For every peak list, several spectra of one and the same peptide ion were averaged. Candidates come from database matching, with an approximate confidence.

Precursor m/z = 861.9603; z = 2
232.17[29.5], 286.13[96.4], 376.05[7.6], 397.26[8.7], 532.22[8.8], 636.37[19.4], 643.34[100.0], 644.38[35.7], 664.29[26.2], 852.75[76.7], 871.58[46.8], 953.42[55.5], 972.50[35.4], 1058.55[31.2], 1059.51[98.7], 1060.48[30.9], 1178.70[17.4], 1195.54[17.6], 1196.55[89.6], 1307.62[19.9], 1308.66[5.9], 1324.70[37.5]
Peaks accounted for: y2 +GR = 232.17 | y6 = 643.34 | y8 +IN[Deamidated] = 871.58 | y9 +T = 972.50 | y10 +S = 1059.51 | y11 +H = 1196.55 | y12 +Q = 1324.70 | b3 +EGV = 286.13 | b6 +IQH = 664.29 | b12 = 1307.62 | y11-H2O = 1178.70 | a6 = 636.37 | b10-NH3++ or b10-H2O++ = 532.22 | precursor-H2O++ = 852.75 | y6 13C = 644.38 | y10 13C = 1060.48 | b12 13C = 1308.66
Putative peptide: EGVIQHSTIN[Deamidated]NLAIGR
Confidence: 85%
Other possibilities: EGVIQHSTINN[Deamidated]LAIGR 15%
These differ only in where the modification sits.
Formula: C73H123N23O25
Calculated monoisotopic mass: 1721.9060 Da
Matched intensity: 87%
Cleavages seen: 9 of 15
Order not shown by the fragments: E1-V3, I9-N10, N11-L12, A13-I14, G15-R16

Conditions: The origin of the sample is Zea mays. MS/MS fragmentation: HCD. MS2 resolution: low (0.5 m/z tolerance).